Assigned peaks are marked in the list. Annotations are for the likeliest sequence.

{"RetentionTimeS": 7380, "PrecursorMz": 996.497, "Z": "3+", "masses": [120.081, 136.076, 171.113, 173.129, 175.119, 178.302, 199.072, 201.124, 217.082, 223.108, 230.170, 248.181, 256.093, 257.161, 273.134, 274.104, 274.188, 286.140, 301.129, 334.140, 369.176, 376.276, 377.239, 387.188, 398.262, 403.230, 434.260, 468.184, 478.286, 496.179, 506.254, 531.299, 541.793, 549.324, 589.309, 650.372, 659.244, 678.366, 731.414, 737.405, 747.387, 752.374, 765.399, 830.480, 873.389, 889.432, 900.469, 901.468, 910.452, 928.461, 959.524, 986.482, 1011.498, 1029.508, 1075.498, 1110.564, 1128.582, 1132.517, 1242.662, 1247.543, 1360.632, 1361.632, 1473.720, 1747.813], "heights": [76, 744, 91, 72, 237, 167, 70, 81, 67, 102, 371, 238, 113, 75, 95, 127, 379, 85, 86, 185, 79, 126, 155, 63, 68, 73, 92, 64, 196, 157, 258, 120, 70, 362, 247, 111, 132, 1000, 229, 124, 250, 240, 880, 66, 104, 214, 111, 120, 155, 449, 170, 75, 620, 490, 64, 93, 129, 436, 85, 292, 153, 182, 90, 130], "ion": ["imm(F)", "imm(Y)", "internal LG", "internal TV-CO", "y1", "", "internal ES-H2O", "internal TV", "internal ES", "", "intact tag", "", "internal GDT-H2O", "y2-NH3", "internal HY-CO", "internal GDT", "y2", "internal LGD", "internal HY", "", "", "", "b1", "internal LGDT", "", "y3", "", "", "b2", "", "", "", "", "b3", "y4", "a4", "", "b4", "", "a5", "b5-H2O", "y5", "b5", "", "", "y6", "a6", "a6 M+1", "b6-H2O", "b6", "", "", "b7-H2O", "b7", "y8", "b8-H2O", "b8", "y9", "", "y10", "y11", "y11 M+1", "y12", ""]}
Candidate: [TMT6plex]-FTAESYTVLGDTLIDGGEHYWEVR (confidence 0.99)
Molecular formula: C133[13C]4H200N31[15N]O43; Share of listed intensity explained: 79%; Cleavages seen: 19 of 23; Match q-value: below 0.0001; Taxon: Mus musculus; Order not shown by the fragments: L9-T12, G17-E18

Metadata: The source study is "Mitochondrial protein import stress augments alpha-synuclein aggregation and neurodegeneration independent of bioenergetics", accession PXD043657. Sample organism: Mus musculus. Recorded for this sample: material: spinal cord, Triton X-100 insoluble fraction; extract: 0.5% Triton X-100 insoluble fraction. Cleavage enzyme: trypsin. Measurements were performed with Orbitrap Fusion Lumos as the instrument.